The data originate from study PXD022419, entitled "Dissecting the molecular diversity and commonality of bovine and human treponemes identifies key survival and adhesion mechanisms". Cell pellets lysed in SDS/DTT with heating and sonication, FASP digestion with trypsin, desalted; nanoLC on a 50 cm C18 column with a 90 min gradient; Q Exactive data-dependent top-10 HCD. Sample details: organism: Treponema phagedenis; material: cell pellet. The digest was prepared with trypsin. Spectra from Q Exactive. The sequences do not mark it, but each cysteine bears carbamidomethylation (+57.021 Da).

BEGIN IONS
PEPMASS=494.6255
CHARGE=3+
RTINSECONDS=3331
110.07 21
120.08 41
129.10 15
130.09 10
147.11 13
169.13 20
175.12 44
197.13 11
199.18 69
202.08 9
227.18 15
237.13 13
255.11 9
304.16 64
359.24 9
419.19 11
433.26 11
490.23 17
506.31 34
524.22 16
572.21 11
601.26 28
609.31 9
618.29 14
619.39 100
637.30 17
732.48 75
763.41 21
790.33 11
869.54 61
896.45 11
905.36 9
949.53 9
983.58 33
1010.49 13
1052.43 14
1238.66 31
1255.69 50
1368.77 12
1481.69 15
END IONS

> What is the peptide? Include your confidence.
ILGGSANHILFALR
Conf.: 99%

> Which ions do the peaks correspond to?
y5: 619.39
y6: 732.48
a2: 199.18
y7: 869.54
y12: 1255.69
y1: 175.12
imm. F: 120.08
y4: 506.31
y8: 983.58
y12-NH3: 1238.66
imm. H: 110.07
b2: 227.18
y13: 1368.77
y3: 359.24
GGS internal: 202.08

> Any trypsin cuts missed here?
The peptide contains none.